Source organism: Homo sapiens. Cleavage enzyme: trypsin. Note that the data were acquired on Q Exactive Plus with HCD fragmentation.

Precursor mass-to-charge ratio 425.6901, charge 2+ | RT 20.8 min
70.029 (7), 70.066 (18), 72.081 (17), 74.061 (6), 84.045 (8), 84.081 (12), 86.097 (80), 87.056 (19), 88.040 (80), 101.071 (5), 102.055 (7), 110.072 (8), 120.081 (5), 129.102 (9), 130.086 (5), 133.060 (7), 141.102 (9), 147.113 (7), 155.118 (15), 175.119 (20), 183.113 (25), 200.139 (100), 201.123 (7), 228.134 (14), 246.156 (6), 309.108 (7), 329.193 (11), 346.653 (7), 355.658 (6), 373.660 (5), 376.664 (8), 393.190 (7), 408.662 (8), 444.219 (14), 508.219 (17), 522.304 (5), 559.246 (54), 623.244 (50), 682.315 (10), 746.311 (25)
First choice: NLDDM(+15.99)AR - very strong
Chemical formula: C32H55N11O14S
Calculated mass: 849.3651 Da
Matched intensity: 65%
Backbone bonds with an ion: 5 of 6
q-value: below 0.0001
Protein: Cell migration-inducing and hyaluronan-binding protein (CEMIP, Q8WUJ3)
Location: 243-249
Species: Homo sapiens
Precursor neutral mass: 849.366 Da
Order not fixed by the main ion series: N1-L2
Peaks accounted for:
- 86.097: immonium L/I
- 87.056: a1
- 88.040: immonium D
- 175.119: y1
- 200.139: a2
- 228.134: b2
- 246.156: y2
- 329.193: y3-CH4SO
- 393.190: y3
- 444.219: y4-CH4SO
- 508.219: y4
- 559.246: y5-CH4SO
- 623.244: y5